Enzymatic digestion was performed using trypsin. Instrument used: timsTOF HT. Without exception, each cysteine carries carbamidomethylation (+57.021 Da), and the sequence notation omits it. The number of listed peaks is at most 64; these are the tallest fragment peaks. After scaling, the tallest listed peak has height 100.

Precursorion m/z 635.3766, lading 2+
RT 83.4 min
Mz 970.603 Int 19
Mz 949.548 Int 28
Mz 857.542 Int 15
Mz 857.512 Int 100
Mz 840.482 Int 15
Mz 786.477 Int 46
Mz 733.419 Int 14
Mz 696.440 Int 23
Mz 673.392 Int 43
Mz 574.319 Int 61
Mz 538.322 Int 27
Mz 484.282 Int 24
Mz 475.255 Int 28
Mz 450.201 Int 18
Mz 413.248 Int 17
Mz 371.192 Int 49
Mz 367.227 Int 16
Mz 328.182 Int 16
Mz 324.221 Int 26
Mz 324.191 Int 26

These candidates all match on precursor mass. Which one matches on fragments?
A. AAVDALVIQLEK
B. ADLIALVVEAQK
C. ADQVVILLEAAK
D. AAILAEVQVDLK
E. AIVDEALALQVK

Option: B; peptide: ADLIALVVEAQK. The b and y ion matches total 0 for A, 8 for B, 0 for C, 0 for D and 0 for E.

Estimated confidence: confident
Identified fragments:
- y4, 475.26
- y5, 574.32
- y6, 673.39
- y7, 786.48
- y8, 857.51
- y9, 970.60
- b4, 413.25
- b5, 484.28
- b7, 696.44
- y8-NH3, 840.48